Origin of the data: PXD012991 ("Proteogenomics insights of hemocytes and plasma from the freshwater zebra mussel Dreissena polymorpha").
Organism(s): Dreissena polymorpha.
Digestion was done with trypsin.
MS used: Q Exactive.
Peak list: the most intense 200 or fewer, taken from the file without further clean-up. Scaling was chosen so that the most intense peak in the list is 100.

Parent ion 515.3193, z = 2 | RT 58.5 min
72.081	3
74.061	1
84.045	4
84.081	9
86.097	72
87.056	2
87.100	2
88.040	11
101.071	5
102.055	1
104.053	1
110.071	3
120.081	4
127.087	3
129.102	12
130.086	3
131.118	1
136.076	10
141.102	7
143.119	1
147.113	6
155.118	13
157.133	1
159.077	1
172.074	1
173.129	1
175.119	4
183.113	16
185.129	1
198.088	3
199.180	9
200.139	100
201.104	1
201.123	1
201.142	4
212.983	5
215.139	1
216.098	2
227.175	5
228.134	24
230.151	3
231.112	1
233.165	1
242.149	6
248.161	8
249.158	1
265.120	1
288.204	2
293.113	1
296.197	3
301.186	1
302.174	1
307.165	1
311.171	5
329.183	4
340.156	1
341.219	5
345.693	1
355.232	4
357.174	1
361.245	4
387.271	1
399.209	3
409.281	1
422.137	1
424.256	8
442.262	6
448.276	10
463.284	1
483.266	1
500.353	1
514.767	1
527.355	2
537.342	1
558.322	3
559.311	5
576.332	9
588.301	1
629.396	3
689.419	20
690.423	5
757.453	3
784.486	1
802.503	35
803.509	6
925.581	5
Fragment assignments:
m/z 200.139: a2
m/z 86.097: L/I immonium
m/z 802.503: y7
m/z 228.134: b2
m/z 689.419: y6
m/z 183.113: internal SI-18
m/z 129.102: y1-18
m/z 448.276: y4
m/z 576.332: y5
m/z 199.180: internal IL-28
m/z 84.081: K-17 immonium
m/z 248.161: y2
m/z 803.509: y7 13C
m/z 147.113: y1
m/z 242.149: internal LQ
m/z 311.171: internal LQS-18
m/z 341.219: b3
m/z 101.071: Q immonium
m/z 559.311: y5-17
m/z 690.423: y6 13C
m/z 227.175: internal IL
m/z 355.232: internal LLQ
m/z 329.183: internal LQS
m/z 84.045: Q-17 immonium
m/z 361.245: y3
m/z 201.142: a2 13C
m/z 558.322: y5-18
m/z 130.086: y1-17
m/z 230.151: y2-18
m/z 198.088: internal QS-18
m/z 87.100: L/I immonium 13C
m/z 87.056: a1
m/z 216.098: internal QS
m/z 74.061: T immonium
m/z 201.123: internal SI
m/z 784.486: y7-18
m/z 173.129: internal SI-28
m/z 215.139: internal IT
Candidate: NILLQSITK
Posterior probability: 99%
Alternative assignments: -
Monoisotopic mass: 1028.6230 Da; Error: +1.0 ppm; Share of listed intensity explained: 76%; From protein: Tyrosine-protein kinase (DPMN_064940, A0A9D4CD60); Taxon: Dreissena polymorpha; Measured neutral mass: 1028.624 Da; Stretches of unproven order: N1-I2